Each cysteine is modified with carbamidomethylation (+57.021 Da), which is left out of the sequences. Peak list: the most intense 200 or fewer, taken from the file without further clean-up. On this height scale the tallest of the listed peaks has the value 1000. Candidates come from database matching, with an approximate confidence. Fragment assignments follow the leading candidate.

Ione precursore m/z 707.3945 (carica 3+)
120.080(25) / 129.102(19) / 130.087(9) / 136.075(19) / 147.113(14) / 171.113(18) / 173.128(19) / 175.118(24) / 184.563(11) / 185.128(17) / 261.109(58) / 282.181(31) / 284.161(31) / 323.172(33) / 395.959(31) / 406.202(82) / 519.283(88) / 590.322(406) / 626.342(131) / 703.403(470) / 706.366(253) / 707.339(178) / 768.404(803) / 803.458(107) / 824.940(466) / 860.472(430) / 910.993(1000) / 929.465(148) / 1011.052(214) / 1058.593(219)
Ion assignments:
- y1+, 175.118
- y4+, 406.202
- y5+, 519.283
- y6+, 590.322
- y7+, 703.403
- y11+, 1058.593
- y16++, 768.404
- y17++, 824.940
- y18++, 860.472
- y19++, 910.993
- y21++, 1011.052
- b3-H2O+, 282.181
- internal-IG, 171.113
- internal-AI, 185.128
First choice: VSITAIGIDAVANAVLAIGSSR with a sodium ion in place of a proton (+21.982 Da); the site is not settled - fairly high
Observed mass: 2119.162 Da

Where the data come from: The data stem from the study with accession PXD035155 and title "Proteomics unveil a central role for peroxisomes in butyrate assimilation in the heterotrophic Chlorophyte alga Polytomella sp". Organism(s): Polytomella sp. SAG 198.80. Sample conditions: strain: SAG 198.80; material: cells; medium: HBP medium with butyrate (1 gC/L); time: exponential growth phase. Proteolysis was carried out with trypsin. MS used: Q Exactive HF.